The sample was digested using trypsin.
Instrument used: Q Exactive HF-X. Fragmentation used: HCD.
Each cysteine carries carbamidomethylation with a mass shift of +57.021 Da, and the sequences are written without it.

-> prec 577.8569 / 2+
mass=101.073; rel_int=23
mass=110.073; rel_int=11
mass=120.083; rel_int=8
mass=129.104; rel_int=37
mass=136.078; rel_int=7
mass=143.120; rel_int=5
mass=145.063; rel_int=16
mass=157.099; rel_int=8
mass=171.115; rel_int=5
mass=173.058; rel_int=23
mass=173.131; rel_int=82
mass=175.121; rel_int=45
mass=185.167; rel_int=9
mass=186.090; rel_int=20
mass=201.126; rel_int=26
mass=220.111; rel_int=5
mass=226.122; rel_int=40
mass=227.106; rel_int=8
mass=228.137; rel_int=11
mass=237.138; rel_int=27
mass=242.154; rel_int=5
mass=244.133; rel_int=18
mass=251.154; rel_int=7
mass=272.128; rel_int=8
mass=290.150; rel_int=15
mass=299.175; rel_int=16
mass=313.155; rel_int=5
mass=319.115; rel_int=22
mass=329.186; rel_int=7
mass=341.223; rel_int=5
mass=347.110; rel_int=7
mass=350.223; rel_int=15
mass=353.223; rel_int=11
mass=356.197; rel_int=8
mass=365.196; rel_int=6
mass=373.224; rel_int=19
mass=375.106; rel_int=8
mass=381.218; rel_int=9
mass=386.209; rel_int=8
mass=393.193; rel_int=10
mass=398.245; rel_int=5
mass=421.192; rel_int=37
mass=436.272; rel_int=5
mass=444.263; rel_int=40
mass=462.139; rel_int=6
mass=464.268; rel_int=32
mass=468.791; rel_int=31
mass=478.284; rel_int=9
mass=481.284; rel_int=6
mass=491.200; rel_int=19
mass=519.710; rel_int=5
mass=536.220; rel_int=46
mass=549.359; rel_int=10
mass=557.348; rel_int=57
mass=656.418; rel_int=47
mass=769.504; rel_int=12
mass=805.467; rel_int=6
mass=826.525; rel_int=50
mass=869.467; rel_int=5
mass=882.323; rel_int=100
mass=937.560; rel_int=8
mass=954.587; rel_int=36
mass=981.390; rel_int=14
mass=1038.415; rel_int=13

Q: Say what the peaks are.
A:
y1	175.121
y3	373.224
y4	444.263
y5	557.348
y6	656.418
y7	769.504
y8	826.525
y9	954.587
b2	201.126
b3	329.186
b4	386.209
y3-NH3	356.197
y9-NH3	937.560
y9-H2O^2	468.791
b5-H2O	481.284
a2	173.131
int. QGL	299.175
int. VQGL	398.245
immonium Q	101.073

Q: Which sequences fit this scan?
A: TVQGLVIAPTR
Assignment confidence: 0.99
Runners-up: none found

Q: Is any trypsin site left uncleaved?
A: No.

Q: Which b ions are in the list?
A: b2, b3 and b4.

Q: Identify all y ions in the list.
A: y1, y3, y4, y5, y6, y7, y8 and y9.

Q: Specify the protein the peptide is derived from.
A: DEAD-box ATP-dependent RNA helicase CshA (cshA, A0AAW8RAM1, Carnobacterium divergens), residues 74 to 84.